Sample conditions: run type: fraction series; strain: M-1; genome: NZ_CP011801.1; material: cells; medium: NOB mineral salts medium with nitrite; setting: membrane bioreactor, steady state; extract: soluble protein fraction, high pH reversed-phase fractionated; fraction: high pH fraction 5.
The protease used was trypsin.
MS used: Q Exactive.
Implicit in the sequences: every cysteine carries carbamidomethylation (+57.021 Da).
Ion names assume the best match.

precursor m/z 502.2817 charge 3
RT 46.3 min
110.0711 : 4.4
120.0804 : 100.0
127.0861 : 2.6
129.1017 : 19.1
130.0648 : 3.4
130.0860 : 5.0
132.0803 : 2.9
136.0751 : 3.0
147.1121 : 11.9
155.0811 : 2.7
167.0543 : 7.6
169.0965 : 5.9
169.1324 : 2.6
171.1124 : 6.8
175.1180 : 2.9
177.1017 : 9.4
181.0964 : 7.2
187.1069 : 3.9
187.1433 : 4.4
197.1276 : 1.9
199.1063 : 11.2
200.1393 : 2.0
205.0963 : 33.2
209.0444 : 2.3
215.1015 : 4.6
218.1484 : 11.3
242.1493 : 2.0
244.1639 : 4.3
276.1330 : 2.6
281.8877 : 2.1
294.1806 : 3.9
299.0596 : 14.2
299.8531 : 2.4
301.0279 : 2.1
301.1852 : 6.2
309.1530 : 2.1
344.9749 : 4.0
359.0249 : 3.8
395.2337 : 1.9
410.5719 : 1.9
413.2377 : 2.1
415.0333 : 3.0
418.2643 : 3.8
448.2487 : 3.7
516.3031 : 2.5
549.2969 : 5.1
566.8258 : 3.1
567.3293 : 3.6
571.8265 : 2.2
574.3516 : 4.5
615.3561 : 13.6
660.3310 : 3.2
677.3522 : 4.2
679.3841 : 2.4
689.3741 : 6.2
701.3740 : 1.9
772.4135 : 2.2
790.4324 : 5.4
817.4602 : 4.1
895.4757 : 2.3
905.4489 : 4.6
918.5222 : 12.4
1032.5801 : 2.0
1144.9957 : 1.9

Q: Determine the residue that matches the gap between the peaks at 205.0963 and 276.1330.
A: The difference is 71.0367, which corresponds to alanine (A), residue mass 71.0371.

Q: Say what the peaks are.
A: 147.11 is y1 +K, 218.15 is y2 +A, 418.26 is y4 +TV, 574.35 is y6 +GV, 689.37 is y7 +D, 918.52 is y9 +TK, 516.30 is y10^2 +I, 566.83 is y11^2 +T, 615.36 is y12^2 +P, 410.57 is y12^3, 679.38 is y14^2 +GA, 205.10 is b2 +FG, 276.13 is b3 +A, 129.10 is y1-18, 130.09 is y1-17, 200.14 is y2-18, 177.10 is a2, 169.10 is int AP, 171.11 is int VA, 181.10 is int PT-18, 199.11 is int PT, 413.24 is int PTIT, 120.08 is imm(F), 567.33 is y11^2 isotope

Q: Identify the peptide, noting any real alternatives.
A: {"FGAPTITKDGVTVAK": 0.99}